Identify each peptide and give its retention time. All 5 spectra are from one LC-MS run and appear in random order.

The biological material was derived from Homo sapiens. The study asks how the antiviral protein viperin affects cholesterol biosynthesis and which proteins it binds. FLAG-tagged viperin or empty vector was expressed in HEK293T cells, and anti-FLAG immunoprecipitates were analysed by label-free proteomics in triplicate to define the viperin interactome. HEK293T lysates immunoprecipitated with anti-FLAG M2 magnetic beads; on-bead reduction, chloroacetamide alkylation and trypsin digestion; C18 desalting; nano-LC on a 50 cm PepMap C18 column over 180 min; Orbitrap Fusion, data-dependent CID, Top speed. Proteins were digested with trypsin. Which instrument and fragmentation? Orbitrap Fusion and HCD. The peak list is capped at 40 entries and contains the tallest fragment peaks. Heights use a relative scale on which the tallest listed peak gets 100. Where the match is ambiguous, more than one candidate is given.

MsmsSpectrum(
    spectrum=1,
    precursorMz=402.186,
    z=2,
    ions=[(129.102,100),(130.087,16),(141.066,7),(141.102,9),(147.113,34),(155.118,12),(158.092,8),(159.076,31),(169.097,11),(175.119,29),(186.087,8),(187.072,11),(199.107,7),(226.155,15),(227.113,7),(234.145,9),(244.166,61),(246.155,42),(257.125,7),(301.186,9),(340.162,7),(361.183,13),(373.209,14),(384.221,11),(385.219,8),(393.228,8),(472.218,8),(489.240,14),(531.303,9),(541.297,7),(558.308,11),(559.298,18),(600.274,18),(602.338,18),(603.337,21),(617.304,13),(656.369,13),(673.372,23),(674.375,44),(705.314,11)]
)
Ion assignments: 246.16 (y2), 159.08 (a2), 175.12 (y1), 600.27 (y5-NH3), 489.24 (y4), 361.18 (y3), 617.30 (y5), 187.07 (b2), 158.09 (y1-NH3), 472.22 (y4-NH3)
First choice: DAQQDAR
Match probability: 98%
Lower-ranked matches: none
RT: 22.6 min

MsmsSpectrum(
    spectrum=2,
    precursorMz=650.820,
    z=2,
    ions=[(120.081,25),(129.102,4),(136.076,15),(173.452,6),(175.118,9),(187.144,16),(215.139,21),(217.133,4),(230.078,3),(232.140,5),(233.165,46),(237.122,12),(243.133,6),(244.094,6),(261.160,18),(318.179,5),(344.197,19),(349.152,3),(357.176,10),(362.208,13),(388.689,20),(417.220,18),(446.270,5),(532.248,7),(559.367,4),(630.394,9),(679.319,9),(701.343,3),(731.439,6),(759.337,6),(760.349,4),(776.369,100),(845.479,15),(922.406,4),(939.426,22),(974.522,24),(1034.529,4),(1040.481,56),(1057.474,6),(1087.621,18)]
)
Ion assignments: 776.37 (y6), 1040.48 (y8), 233.17 (a2), 120.08 (imm(F)), 939.43 (y7), 388.69 (y6++), 344.20 (b3-H2O), 417.22 (y3), 261.16 (b2), 136.08 (imm(Y)), 362.21 (b3), 679.32 (y5), 175.12 (y1), 532.25 (y4), 244.09 (DQ internal), 759.34 (y6-NH3), 922.41 (y7-NH3)
First choice: FITYPFDQNR
Match probability: 99%
Lower-ranked matches: none
Likely co-fragmented peptide: TLLENTAITIGR (2+, m/z 651.37): 215.14 (b2), 232.14 (y2), 446.27 (y4), 630.39 (y6), 731.44 (y7), 845.48 (y8), 974.52 (y9)
RT: 101.6 min

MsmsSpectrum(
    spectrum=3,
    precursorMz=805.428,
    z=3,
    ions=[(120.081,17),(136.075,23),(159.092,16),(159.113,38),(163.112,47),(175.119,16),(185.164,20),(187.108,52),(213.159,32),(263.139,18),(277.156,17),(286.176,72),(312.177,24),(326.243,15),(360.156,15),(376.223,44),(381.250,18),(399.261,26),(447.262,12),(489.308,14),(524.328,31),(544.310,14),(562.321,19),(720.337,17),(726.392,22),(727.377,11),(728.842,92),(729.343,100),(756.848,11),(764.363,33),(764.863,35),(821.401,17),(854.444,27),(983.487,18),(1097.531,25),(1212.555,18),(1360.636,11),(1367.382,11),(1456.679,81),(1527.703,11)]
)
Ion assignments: 729.34 (y12++ 13C), 728.84 (y12++), 1456.68 (y12), 286.18 (b3), 187.11 (b2), 376.22 (VLY internal), 159.11 (a2), 764.86 (y13++ 13C), 764.36 (y13++), 213.16 (VL internal), 524.33 (y4), 854.44 (y7), 399.26 (b4), 1097.53 (y9), 312.18 (y2), 136.08 (imm(Y)), 726.39 (y6), 185.16 (VL-CO internal), 562.32 (b5), 983.49 (y8), 381.25 (b4-H2O), 1212.56 (y10), 263.14 (YV internal), 277.16 (LY internal), 720.34 (y12-NH3++), 120.08 (imm(F)), 175.12 (y1), 326.24 (VIL internal), 360.16 (PFD internal), 489.31 (LYVI internal), 544.31 (b5-H2O), 1527.70 (y13)
First choice: SVVLYVILAPFDNEQSDLVHR
Match probability: 99%
Lower-ranked matches: none
RT: 139.8 min

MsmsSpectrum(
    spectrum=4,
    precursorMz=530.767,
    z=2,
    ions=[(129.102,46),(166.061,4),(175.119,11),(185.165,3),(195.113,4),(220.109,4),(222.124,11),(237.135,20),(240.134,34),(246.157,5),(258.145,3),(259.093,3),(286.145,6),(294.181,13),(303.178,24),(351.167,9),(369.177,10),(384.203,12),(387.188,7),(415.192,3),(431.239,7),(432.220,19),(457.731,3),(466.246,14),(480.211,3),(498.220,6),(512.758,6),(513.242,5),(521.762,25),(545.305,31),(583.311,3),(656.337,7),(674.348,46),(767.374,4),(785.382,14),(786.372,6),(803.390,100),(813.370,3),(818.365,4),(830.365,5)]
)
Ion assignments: 803.39 (y6), 674.35 (y5), 240.13 (b2-H2O), 545.31 (y4), 521.76 (parent-H2O++), 303.18 (y2), 432.22 (y3), 785.38 (y6-H2O), 466.25 (y7++), 175.12 (y1), 369.18 (b3-H2O), 656.34 (y5-H2O), 387.19 (b3), 498.22 (b4-H2O), 415.19 (y3-NH3), 457.73 (y7-NH3++), 258.15 (b2), 259.09 (EE internal)
First choice: EKEELEQR
Match probability: 99%
Lower-ranked matches: none
RT: 29.5 min

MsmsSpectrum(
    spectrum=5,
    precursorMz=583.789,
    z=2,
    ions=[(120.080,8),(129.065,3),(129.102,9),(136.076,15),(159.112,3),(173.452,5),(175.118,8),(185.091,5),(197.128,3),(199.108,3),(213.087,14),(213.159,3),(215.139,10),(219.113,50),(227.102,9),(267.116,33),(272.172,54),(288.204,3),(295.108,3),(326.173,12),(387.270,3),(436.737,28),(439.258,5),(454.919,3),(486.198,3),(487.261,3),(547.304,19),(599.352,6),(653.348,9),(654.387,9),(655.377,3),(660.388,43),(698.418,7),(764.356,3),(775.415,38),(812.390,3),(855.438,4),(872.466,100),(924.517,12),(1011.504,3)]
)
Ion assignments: 872.47 (y7), 660.39 (y5), 775.42 (y6), 267.12 (a2), 436.74 (y7++), 547.30 (y4), 136.08 (imm(Y)), 213.09 (PD internal), 326.17 (PDI internal), 175.12 (y1), 185.09 (PD-CO internal), 855.44 (y7-NH3), 387.27 (y3), 295.11 (b2), 288.20 (y2), 213.16 (VI internal)
First choice: YMPDIC[Carbamidomethyl]VIR
Match probability: 99%
Lower-ranked matches: none
RT: 100.1 min